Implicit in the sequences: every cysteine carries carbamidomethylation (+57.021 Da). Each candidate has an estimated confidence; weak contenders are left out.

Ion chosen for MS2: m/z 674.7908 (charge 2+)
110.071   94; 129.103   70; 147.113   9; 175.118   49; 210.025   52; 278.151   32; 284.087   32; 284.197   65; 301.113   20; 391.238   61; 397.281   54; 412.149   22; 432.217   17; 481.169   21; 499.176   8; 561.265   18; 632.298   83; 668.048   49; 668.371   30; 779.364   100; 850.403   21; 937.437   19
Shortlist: {"[Gln->pyro-Glu]-QGDQSAFAEQER": "99%"}
Modified residues: cyclisation to pyroglutamate on the N-terminus | Mass error: -1.5 ppm | Matched intensity: 44% | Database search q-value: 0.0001 | Observed mass: 1347.567 Da | Order taken from the database: Q1-D3, Q10-E11
Fragment matches: 175.118 [y1], 284.087 [b3], 301.113 [internal-GDQ], 412.149 [b4], 432.217 [y3], 481.169 [b5-18], 499.176 [b5], 561.265 [y4], 632.298 [y5], 779.364 [y6], 850.403 [y7], 937.437 [y8]

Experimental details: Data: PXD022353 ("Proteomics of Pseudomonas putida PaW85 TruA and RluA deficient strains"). The sample was taken from Pseudomonas putida KT2440. Sample conditions: strain: PaW85 (KT2440 isogenic); material: whole cells; genotype: truA deletion; medium: M9 glucose + casamino acids; time: mid-log phase. Digestion of the proteins employed trypsin. Spectra from LTQ Orbitrap XL.